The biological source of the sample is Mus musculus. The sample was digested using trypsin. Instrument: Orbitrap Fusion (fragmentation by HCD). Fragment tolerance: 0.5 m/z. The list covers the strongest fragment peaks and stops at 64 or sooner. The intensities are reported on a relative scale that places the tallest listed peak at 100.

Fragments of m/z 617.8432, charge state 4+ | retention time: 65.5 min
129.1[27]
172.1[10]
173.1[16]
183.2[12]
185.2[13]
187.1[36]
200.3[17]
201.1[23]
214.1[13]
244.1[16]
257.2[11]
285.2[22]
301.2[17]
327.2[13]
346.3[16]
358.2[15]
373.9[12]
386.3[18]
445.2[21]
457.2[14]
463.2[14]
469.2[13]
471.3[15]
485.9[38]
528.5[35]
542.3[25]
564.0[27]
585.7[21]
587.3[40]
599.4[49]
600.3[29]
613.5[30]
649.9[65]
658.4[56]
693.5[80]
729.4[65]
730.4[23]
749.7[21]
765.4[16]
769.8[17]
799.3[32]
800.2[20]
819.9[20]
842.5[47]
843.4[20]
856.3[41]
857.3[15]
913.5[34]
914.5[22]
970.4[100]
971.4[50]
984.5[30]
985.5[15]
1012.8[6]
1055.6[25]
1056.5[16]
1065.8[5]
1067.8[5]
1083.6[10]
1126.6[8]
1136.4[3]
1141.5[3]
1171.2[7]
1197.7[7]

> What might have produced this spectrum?
VERDIGEGNLSTAAAAALAAAAVKAK
Match confidence: 0.99

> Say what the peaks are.
129.1 y1-H2O | 201.1 a2 or y2-NH3 | 346.3 y3 | 445.2 y4 | 485.9 b9++ | 528.5 y12++ | 542.3 b10++ | 564.0 y13++ | 585.7 b11++ | 587.3 y6 | 599.4 y14++ | 613.5 prec-H2O++++ | 649.9 y15++ | 658.4 y7 | 693.5 y16++ | 729.4 y8 | 730.4 y8 M+1 | 769.8 b16-NH3++ or b16-H2O++ | 799.3 b7 | 800.2 b7 M+1 | 842.5 y9 | 843.4 y9 M+1 | 856.3 b8 | 857.3 b8 M+1 | 913.5 y10 | 914.5 y10 M+1 | 970.4 b9 | 971.4 b9 M+1 | 984.5 y11 | 985.5 y11 M+1 | 1012.8 b22++ | 1055.6 y12 | 1056.5 y12 M+1 | 1083.6 b10 | 1126.6 y13 | 1197.7 y14